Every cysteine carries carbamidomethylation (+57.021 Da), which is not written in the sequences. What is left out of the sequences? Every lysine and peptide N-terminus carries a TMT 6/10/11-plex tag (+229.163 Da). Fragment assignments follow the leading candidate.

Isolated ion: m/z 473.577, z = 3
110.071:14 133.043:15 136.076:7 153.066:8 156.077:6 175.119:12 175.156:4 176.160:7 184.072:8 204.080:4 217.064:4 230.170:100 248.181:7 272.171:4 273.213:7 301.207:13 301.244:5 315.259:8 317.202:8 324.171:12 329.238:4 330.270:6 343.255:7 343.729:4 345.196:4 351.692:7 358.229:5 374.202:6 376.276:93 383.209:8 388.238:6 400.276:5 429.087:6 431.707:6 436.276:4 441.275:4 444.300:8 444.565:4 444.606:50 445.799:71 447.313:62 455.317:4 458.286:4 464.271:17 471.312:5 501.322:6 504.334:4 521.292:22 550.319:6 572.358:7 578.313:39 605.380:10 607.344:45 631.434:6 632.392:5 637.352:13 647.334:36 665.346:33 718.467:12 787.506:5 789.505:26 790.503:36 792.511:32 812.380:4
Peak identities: y1 (376.276); y2 (447.313); y3 (607.344); b1 (301.207); b2 (464.271); b3 (521.292); b4 (578.313); b5 (665.346); b6 (812.380); b5-H2O (647.334); a1 (273.213); a2 (436.276); a4 (550.319); a5 (637.352); imm C(cam) (133.043); imm Y (136.076); cleaved tag (230.170)
Ranked matches:
1. AYGGSM[Oxidation]CAK [firm, 99%]
Modified residues: oxidation on M6
Formula: C54[13C]8H101N13[15N]2O18S2
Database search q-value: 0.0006
Protein: Large ribosomal subunit protein eL34 (Rpl34, A6HVR9)
Organism: Rattus norvegicus
Measured neutral mass: 1417.709 Da

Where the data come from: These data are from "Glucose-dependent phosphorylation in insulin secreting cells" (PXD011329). Origin (species): Rattus norvegicus. Conditions of this sample: strain: INS-1E; material: cell lysate; medium: Krebs-Ringer bicarbonate HEPES buffer; multiplexed conditions: high glucose 16.7 mM and low glucose 2.5 mM at 5, 30 and 60 min. Protease for the digest: trypsin. Source instrument: LTQ Orbitrap Elite.